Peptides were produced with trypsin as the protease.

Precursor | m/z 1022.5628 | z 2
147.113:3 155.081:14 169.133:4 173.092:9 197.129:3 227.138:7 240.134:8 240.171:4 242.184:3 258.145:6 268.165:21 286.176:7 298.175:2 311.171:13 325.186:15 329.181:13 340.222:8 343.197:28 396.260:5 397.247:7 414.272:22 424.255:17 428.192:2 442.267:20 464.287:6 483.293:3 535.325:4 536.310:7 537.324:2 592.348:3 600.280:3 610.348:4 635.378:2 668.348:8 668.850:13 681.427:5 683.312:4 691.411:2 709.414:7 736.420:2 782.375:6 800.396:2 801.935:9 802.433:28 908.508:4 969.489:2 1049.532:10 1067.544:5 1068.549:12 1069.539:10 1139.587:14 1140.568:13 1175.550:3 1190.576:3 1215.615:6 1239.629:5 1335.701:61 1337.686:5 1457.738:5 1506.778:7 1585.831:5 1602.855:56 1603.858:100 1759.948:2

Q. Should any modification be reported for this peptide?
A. Yes. On the peptide: carbamidomethylation on C12.

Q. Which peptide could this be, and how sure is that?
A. TALGVPGLPVAC(cam)TATVFLEK
Estimated confidence: 0.99
Alternatives: n/a

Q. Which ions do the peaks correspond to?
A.
y1: 147.11
y4: 536.31
y5: 635.38
y6: 736.42
y8: 908.51
y9: 1068.55
y10: 1139.59
y12: 1335.70
y12²⁺: 668.35
y15: 1602.86
y15²⁺: 801.94
b2: 173.09
b3: 286.18
b4: 343.20
b5: 442.27
b8: 709.41
y2-H2O: 258.15
y15-NH3: 1585.83
b2-H2O: 155.08
b3-H2O: 268.17
b4-H2O: 325.19
b5-H2O: 424.26
b8-H2O: 691.41
a5: 414.27
a8: 681.43
int(VP-CO): 169.13
int(VP): 197.13
int(GVPG): 311.17
int(PGLPV): 464.29
int(PGLPVA): 535.33
int(PVAC(cam)TA): 600.28
y15+i: 1603.86

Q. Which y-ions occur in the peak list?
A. y1, y4, y5, y6, y8, y9, y10, y12 and y15.